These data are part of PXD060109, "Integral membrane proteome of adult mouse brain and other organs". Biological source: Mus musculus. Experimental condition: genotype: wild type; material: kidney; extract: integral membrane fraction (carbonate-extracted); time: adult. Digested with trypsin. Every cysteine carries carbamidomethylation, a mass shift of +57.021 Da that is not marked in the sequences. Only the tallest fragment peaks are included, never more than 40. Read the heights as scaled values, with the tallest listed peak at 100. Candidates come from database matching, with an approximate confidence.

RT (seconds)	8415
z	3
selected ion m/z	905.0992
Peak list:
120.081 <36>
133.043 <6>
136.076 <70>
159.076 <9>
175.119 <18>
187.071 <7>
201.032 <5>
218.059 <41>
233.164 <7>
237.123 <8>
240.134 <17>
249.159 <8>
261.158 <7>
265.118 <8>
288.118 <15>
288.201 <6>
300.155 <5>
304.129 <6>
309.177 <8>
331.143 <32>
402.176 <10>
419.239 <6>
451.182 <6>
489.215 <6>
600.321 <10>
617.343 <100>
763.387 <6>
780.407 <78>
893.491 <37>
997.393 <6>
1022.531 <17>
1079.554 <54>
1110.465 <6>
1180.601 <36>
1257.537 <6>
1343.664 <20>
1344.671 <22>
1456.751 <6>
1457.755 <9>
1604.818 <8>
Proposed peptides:
#1 GCLASSFNCIFLYTGELYPTMIR, 0.99
Molecular formula: C122H185N29O35S3 | Mass error: +0.3 ppm | Matched intensity: 94% | Bond coverage: 17 of 22 | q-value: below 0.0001 | Taxon: Mus musculus | Precursor neutral mass: 2712.276 Da | Residues whose order the peaks leave open: G1-C2, S6-C9, P19-T20
What each peak is:
617.343  y5+
780.407  y6+
136.076  imm Y
1079.554  y9+
218.059  b2+
893.491  y7+
1180.601  y10+
120.081  imm F
331.143  b3+
1344.671  y11+ 13C
1343.664  y11+
175.119  y1+
1022.531  y8+
288.118  int TGE
402.176  b4+
600.321  y5-NH3+
159.076  int AS
1457.755  y12+ 13C
265.118  int YT
309.177  y5++
237.123  int YT-CO
187.071  int GE
233.164  int IF-CO
261.158  int IF
1110.465  b10+
133.043  imm C(cam)
1456.751  y12+
997.393  b9+
419.239  y3+
288.201  y2+
1257.537  b11+
489.215  b5+
451.182  int YTGE
763.387  y6-NH3+
300.155  int GEL